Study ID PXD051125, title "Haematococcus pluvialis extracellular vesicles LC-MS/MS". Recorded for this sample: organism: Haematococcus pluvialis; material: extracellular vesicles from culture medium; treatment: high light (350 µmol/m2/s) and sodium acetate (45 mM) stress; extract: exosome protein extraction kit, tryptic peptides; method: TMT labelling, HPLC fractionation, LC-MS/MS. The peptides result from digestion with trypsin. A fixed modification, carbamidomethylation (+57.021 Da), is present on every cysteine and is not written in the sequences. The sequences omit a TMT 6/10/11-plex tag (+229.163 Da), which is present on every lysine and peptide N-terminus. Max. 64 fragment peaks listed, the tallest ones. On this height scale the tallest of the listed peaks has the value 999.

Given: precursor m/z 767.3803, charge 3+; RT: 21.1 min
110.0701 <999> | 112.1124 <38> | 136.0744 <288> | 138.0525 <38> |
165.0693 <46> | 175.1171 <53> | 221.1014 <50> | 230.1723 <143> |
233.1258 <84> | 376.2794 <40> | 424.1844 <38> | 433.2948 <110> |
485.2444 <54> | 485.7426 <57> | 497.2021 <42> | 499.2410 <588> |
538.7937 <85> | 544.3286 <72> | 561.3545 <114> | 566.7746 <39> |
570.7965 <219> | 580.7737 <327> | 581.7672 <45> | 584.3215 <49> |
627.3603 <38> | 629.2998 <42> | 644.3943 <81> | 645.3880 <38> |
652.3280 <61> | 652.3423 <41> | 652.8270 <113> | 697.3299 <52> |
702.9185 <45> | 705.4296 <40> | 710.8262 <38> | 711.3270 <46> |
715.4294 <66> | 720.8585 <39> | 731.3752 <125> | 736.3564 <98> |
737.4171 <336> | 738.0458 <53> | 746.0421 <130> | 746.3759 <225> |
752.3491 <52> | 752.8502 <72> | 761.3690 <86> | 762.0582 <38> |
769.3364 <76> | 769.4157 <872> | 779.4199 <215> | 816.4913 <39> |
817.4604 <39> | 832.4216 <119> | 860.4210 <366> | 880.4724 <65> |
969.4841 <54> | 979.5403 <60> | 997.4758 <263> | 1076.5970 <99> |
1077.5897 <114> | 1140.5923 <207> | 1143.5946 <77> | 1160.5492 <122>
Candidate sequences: {"GVDTEEHYPYTAM[+15.9949]QGK": "99%"}
Mods: oxidation on M13; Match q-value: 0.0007; Observed mass: 2299.119 Da; Order not fixed by the main ion series: G1-E5, A12-M13
Interpreted peaks: 110.0701 = imm H | 136.0744 = imm Y | 376.2794 = y1 | 424.1844 = internal-YPY | 433.2948 = y2 | 499.2410 = b7(2+) | 544.3286 = y3-17 | 561.3545 = y3 | 570.7965 = y8(2+) | 580.7737 = b8(2+) | 584.3215 = b4-18 | 629.2998 = b9(2+) | 644.3943 = y4-64 | 652.3280 = y9(2+) | 710.8262 = b10(2+) | 711.3270 = b10(2+) M+1 | 715.4294 = y5-64 | 720.8585 = y10(2+) | 731.3752 = b5 | 746.0421 = p-64(3+) | 746.3759 = p-64(3+) M+1 | 752.3491 = b11-18(2+) | 752.8502 = b11-18(2+) M+1 | 779.4199 = y5 | 832.4216 = a6 | 860.4210 = b6 | 880.4724 = y6 | 969.4841 = a7 | 979.5403 = y7-64 | 997.4758 = b7 | 1076.5970 = y8-64 | 1140.5923 = y8 | 1160.5492 = b8